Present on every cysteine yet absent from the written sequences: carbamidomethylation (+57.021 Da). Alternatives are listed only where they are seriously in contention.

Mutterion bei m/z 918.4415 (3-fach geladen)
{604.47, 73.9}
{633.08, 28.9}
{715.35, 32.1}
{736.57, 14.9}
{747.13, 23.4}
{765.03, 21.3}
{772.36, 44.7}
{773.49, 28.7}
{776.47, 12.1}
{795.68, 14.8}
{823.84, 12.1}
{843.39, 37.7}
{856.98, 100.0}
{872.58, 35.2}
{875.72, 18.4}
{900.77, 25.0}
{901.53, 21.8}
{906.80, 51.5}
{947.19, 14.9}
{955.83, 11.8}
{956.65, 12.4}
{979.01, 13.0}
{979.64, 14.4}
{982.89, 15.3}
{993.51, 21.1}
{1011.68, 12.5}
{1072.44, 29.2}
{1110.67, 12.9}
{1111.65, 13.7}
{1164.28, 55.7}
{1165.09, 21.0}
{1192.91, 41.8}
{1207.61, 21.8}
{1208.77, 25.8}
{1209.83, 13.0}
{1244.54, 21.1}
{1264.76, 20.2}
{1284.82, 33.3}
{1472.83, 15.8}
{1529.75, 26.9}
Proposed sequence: QGPSGPSGERGPPGPMGPPGLAGPP[Oxidation]GESGR
Estimated confidence: 90%
Next best: QGPSGPSGERGPPGPMGPPGLAGP[Oxidation]PGESGR 5%
Positional isomers that this scan does not fully resolve.
Molecular formula: C115H181N37O40S; Calculated mass: 2752.2987 Da; Backbone bonds with an ion: 16 of 29; Taxon: Sus scrofa; Measured neutral mass: 2752.303 Da; Residues the ladder does not order: P3-S4, P6-S7, G8-E9, P13-G14, P15-M16, P19-L21, P24-R30
Annotation for the leading candidate:
- y13 2+, 604.47
- y14 2+, 633.08
- y7, 715.35
- b16-H2O 2+, 736.57
- y16 2+, 747.13
- b17-H2O 2+, 765.03
- y8, 772.36
- y8 M+1, 773.49
- y25 3+, 776.47
- y26 3+, 795.68
- y18 2+, 823.84
- y9, 843.39
- y28 3+, 856.98
- y19 2+, 872.58
- y29 3+, 875.72
- y20 2+, 900.77
- b21-H2O 2+, 947.19
- b21 2+, 955.83
- y21 2+, 979.01
- b11-NH3, 993.51
- y23 2+, 1072.44
- y12, 1110.67
- y25 2+, 1164.28
- y26 2+, 1192.91
- y13, 1207.61
- b14-NH3, 1244.54
- y14, 1264.76
- y28 2+, 1284.82

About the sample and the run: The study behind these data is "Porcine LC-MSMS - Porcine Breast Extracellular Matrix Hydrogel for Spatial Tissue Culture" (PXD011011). The sample is from Sus scrofa domesticus. Recorded for this sample: material: decellularized breast fatty tissue extracellular matrix. The protein sample was treated with trypsin for digestion. Note that the instrument was LTQ Orbitrap Elite. Fragment m/z values are accurate only to about 0.5.